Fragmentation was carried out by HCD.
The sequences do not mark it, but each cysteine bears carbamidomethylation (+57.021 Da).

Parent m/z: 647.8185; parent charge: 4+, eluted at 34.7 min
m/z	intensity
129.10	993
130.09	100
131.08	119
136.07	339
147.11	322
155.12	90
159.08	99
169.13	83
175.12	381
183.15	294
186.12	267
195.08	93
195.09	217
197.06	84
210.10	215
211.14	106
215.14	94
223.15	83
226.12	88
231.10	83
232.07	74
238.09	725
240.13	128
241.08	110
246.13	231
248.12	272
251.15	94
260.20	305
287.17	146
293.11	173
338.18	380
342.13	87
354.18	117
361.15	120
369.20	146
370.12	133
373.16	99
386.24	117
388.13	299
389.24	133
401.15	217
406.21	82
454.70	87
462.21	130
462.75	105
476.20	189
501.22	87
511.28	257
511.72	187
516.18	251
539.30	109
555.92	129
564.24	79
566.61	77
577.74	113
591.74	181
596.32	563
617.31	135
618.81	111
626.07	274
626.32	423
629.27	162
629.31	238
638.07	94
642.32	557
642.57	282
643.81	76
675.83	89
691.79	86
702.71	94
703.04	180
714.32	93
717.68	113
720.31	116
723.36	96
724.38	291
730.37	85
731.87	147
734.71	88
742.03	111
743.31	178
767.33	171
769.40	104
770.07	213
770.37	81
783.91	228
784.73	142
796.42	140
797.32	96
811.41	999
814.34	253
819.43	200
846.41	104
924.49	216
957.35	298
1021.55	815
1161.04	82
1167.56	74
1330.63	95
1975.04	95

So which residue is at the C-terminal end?
Arginine, R.

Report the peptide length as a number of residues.
A total of 24 residues.

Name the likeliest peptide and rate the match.
(carb)-GHYDINAHACVTGKPISQGGIHGR
Match probability: 99%

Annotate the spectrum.
ion	m/z
y1	175.12
y3	369.20
y5	539.30
y6	596.32
y7	724.38
y8	811.41
y8^2	406.21
y9	924.49
y9^2	462.75
y10	1021.55
y10^2	511.28
y15^2	783.91
y16^2	819.43
b2	238.09
b3	401.15
b4	516.18
b5	629.27
b6	743.31
b7	814.34
b8^2	476.20
b9^2	511.72
b10^2	591.74
b12^2	691.79
b13^2	720.31
y7-NH3^2	354.18
y22-NH3^2	1167.56
b7-NH3	797.32
a2	210.10
a3	373.16
internal-TG-CO	131.08
internal-TG	159.08
internal-PI-CO	183.15
internal-GK	186.12
internal-HG	195.09
internal-PI	211.14
internal-IH-CO	223.15
internal-AC	232.07
internal-IH	251.15
internal-TGK	287.17
internal-CVT	361.15
internal-VTGK	386.24
Imm-Y	136.07

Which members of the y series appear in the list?
y1, y3, y5, y6, y7, y8, y9, y10, y15 and y16.

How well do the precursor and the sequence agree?
The theoretical m/z is 647.8188, which gives an error of -0.5 ppm.